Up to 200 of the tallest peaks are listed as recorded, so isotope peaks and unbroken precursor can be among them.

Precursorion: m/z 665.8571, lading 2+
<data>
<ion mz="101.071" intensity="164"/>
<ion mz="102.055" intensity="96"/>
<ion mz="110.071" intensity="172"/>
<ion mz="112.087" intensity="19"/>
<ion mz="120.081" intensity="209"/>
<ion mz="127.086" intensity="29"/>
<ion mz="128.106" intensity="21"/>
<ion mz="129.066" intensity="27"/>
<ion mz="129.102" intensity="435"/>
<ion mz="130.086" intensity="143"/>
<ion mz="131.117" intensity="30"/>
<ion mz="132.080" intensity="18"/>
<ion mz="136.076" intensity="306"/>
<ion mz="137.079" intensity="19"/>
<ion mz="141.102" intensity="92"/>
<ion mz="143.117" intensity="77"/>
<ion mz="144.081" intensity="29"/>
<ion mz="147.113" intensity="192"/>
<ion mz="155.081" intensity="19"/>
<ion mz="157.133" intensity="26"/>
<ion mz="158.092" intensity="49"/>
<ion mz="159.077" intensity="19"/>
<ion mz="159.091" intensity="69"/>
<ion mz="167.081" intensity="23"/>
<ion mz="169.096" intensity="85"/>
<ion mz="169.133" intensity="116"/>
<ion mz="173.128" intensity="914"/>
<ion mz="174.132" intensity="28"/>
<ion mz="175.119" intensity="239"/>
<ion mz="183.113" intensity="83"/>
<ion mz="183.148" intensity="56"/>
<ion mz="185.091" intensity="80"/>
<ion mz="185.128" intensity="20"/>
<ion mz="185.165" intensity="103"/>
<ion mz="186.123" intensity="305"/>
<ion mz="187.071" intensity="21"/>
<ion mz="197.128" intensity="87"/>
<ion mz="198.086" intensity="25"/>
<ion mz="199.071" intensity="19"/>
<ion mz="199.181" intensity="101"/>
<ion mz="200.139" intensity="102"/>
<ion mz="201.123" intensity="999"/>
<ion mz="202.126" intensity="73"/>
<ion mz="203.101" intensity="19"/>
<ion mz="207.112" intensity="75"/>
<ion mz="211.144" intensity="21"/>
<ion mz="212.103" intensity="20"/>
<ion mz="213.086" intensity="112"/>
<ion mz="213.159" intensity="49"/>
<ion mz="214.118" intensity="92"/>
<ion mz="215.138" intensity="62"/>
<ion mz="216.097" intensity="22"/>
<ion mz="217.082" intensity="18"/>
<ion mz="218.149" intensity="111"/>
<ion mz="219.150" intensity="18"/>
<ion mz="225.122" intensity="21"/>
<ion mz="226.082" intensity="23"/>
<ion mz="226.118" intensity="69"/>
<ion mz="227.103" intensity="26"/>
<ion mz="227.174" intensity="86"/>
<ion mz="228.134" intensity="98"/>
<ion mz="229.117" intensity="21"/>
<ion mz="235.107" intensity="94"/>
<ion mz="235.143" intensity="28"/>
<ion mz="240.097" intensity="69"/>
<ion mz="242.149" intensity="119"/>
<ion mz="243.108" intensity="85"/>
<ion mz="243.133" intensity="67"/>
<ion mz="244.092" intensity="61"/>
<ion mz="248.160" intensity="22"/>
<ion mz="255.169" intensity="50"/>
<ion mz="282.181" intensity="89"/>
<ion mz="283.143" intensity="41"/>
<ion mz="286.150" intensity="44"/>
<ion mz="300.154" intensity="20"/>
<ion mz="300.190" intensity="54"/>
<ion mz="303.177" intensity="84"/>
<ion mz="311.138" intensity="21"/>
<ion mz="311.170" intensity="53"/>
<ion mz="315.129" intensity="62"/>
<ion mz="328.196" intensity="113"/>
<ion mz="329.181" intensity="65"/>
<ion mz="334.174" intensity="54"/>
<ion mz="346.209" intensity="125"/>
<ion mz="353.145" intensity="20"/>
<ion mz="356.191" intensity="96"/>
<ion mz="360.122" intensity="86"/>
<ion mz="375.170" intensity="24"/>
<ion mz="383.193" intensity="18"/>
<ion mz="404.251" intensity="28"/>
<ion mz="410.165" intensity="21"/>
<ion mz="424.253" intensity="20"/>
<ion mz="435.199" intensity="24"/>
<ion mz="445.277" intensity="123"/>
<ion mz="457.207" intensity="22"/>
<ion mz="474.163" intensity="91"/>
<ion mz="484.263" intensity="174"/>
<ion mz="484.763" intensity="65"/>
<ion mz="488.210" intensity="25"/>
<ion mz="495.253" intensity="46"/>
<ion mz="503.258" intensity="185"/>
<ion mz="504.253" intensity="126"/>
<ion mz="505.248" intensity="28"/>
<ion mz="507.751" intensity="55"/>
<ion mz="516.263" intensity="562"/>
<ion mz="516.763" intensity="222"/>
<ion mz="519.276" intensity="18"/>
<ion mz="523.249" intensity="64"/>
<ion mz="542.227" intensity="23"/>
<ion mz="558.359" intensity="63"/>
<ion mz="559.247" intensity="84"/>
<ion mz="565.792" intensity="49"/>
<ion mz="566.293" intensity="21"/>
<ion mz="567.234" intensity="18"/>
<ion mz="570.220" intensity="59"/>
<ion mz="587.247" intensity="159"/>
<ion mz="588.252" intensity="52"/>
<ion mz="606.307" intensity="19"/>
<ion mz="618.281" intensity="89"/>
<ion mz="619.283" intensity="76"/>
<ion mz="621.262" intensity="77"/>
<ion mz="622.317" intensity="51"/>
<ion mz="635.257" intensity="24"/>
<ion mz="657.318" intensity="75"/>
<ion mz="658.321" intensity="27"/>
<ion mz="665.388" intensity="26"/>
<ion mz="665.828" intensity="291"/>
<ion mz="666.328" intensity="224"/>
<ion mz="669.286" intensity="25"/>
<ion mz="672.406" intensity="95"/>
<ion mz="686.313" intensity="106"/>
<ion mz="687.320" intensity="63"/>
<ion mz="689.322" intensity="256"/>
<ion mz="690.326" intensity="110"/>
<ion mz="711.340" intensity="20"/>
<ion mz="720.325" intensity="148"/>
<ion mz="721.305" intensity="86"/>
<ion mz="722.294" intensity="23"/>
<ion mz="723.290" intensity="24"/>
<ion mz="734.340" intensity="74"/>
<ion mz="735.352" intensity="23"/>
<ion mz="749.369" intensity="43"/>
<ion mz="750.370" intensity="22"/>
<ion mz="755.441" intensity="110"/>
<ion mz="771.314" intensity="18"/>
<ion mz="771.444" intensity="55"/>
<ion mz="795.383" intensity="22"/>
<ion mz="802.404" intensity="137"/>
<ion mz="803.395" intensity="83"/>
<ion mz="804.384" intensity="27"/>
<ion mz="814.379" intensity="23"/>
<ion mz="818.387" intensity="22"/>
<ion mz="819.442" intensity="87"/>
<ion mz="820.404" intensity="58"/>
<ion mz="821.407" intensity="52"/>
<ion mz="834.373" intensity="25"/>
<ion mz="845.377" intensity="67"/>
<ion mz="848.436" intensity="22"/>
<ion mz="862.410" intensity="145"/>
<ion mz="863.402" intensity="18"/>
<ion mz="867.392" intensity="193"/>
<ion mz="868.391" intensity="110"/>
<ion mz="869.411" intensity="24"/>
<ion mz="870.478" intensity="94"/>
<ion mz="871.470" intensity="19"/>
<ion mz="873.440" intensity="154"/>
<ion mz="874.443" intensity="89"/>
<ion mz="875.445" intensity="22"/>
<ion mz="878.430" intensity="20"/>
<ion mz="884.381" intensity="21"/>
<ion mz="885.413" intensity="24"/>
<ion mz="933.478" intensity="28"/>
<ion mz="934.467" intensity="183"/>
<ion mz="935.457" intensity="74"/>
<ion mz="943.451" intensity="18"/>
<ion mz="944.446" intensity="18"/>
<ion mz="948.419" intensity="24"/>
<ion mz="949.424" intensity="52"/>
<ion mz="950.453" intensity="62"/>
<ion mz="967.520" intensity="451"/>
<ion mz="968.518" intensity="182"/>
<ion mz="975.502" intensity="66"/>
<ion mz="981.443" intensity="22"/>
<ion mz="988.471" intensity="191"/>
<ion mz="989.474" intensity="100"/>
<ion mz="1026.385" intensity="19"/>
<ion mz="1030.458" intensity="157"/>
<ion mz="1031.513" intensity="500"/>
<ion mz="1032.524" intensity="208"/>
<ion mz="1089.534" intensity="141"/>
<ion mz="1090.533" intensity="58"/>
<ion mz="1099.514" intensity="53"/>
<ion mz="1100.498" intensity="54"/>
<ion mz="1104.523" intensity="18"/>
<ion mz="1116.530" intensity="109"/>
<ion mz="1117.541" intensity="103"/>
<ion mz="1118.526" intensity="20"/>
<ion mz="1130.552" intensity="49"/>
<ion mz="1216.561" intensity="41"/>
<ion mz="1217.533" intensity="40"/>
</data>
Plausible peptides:
1) SLVPDM[+15.9949]NLVQAK [secure]
Mods: oxidation on M6
Chemical formula: C57H99N15O19S
Calculated mass: 1329.6962 Da
Bond coverage: 10 of 11
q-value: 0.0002
Observed mass: 1329.700 Da
Ion assignments: [(101.07, "imm. Q"), (129.10, "y_1-18"), (130.09, "y_1-17"), (147.11, "y_1"), (173.13, "a_2"), (174.13, "a_2 iso1"), (183.11, "b_2-18"), (200.14, "y_2-18"), (201.12, "b_2"), (202.13, "b_2 iso1"), (218.15, "y_2"), (219.15, "y_2 iso1"), (282.18, "b_3-18"), (300.19, "b_3"), (328.20, "y_6-17^2"), (329.18, "y_3-17"), (346.21, "y_3"), (360.12, "PDM[+15.9949] internal"), (375.17, "M[+15.9949]NL internal"), (445.28, "y_4"), (474.16, "PDM[+15.9949]N internal"), (484.26, "y_9-64^2"), (484.76, "y_9-64^2 iso1"), (507.75, "y_9-17^2"), (516.26, "y_9^2"), (516.76, "y_9^2 iso1"), (558.36, "y_5"), (565.79, "y_10^2"), (566.29, "y_10^2 iso1"), (587.25, "PDM[+15.9949]NL internal"), (588.25, "PDM[+15.9949]NL internal iso1"), (672.41, "y_6"), (686.31, "PDM[+15.9949]NLV internal"), (687.32, "PDM[+15.9949]NLV internal iso1"), (755.44, "y_7-64"), (802.40, "y_7-17"), (819.44, "y_7"), (869.41, "b_8-17"), (934.47, "y_8"), (967.52, "y_9-64"), (968.52, "y_9-64 iso1"), (1031.51, "y_9"), (1032.52, "y_9 iso1")]
Apparently also in the isolation window: IQNIQIADEMR [z=2] - y_1 175.12, b_2 242.15, b_3 356.19, y_3 435.20, y_5 621.26, y_7 862.41, y_9 1089.53

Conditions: The origin of the sample is Mytilus edulis. Recorded for this sample: material: digestive gland mitochondria; extract: phosphoprotein enrichment; treatment: hypoxia-reoxygenation (10 min anoxia, 15 min reoxygenation). Peptides were produced with trypsin as the protease. Acquired on Q Exactive.